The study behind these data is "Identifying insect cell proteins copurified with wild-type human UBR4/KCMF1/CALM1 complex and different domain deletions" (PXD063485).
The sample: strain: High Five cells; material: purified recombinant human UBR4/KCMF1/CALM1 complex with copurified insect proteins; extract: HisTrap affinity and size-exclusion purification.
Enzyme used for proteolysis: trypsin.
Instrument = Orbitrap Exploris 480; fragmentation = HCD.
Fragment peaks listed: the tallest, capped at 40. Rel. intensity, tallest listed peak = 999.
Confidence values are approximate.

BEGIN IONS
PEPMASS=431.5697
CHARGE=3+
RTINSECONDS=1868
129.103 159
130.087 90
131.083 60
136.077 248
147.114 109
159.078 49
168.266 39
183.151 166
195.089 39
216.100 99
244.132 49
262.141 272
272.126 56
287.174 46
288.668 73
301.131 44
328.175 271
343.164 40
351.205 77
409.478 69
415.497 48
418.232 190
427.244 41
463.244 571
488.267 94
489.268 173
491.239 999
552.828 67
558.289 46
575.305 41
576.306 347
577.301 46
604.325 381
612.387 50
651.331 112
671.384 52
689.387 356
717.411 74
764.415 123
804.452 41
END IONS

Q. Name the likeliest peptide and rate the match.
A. RGNYILSAGVDK
ID confidence: almost certain
Also possible: nothing close

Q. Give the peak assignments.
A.
* 491.239 = b4
* 463.244 = a4
* 604.325 = b5
* 689.387 = y7
* 576.306 = y6
* 262.141 = y2
* 328.175 = b3
* 136.077 = Y immonium
* 418.232 = y4
* 489.268 = y5
* 129.103 = y1-H2O
* 147.114 = y1
* 216.100 = internal SAG
* 130.087 = y1-NH3
* 717.411 = b6
* 131.083 = internal SA-CO
* 272.126 = internal GVD
* 671.384 = y7-H2O
* 244.132 = y2-H2O
* 159.078 = internal SA
* 558.289 = y6-H2O
* 343.164 = internal AGVD